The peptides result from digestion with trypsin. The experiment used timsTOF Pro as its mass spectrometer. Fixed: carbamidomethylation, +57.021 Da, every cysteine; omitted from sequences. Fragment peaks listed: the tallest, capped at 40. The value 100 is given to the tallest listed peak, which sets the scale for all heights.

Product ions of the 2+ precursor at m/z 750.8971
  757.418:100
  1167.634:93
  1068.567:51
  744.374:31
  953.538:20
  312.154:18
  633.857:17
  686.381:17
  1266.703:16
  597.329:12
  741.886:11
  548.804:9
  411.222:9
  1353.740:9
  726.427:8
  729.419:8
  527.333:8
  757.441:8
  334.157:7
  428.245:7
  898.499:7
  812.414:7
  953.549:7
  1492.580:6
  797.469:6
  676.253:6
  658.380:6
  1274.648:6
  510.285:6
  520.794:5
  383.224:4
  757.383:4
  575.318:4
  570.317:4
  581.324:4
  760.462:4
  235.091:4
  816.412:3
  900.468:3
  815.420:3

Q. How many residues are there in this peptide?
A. 14 residues long.

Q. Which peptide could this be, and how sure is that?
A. SRLDTLAPVDVVSE - near certain

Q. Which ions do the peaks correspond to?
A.
- y2, 235.091
- int PVD, 312.154
- y3, 334.157
- int PVDV, 411.222
- b11-18^2, 575.318
- b12^2, 633.857
- b6, 686.381
- a7, 729.419
- precursor-18^2, 741.886
- y7, 744.374
- b7, 757.418
- y8, 815.420
- b9, 953.538
- b10, 1068.567
- b11, 1167.634
- b12, 1266.703
- b13, 1353.740

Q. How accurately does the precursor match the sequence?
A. Against the calculated m/z of 750.8988, the error is -2.3 ppm.